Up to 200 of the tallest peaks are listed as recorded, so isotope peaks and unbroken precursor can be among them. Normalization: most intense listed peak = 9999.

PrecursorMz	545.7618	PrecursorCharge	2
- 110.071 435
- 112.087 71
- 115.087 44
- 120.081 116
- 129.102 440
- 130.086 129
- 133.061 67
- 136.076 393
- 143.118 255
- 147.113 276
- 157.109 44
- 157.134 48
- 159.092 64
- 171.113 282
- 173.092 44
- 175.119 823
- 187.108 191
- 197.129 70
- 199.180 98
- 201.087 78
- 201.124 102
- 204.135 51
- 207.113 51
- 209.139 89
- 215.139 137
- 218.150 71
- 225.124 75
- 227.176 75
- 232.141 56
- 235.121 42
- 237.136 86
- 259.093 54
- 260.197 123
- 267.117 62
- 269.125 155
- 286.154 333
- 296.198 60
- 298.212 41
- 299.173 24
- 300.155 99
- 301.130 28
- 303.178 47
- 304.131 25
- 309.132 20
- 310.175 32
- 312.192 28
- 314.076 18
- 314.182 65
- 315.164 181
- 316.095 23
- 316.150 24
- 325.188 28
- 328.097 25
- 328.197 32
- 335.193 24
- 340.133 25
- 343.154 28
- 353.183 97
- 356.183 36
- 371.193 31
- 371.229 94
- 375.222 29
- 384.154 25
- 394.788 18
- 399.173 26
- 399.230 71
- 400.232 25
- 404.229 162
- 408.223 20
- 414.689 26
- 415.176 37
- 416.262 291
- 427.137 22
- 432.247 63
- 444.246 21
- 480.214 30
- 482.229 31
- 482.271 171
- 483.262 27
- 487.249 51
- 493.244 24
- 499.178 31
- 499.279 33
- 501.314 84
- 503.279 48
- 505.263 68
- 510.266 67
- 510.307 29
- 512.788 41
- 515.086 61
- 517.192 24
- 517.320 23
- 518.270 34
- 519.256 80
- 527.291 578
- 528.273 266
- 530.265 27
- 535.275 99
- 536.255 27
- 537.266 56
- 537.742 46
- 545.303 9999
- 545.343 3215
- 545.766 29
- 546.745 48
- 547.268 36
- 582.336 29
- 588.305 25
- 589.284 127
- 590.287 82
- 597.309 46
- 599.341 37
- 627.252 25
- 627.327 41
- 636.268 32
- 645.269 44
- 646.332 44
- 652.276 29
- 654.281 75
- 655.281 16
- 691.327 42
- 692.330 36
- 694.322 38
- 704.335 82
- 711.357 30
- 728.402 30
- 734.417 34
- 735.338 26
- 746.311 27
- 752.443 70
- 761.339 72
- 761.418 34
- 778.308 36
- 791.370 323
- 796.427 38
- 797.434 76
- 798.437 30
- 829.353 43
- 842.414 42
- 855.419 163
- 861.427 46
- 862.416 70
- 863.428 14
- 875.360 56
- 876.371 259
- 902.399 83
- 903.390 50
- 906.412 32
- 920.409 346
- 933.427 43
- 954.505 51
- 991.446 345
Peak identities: y1 = 147.113; y2 = 218.150; y3 = 404.229; y4 = 519.256; y6 = 704.335; y7 = 791.370; y8 = 920.409; y9 = 991.446; b2 = 171.113; b3 = 300.155; y1-H2O = 129.102; y1-NH3 = 130.086; y2-NH3 = 201.124; y8-H2O = 902.399; y8-NH3 = 903.390; a2 = 143.118; precursor^2 = 545.766; imm. W = 159.092
Ranked matches:
1) VAESNADWAK - very strong
Error: -0.0 ppm
Explained intensity: 12%
Bonds covered: 8 of 9
Precursor neutral mass: 1089.509 Da
Order not shown by the fragments: N5-A6

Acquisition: Protease used: trypsin. The peptides were measured on Orbitrap Exploris 480.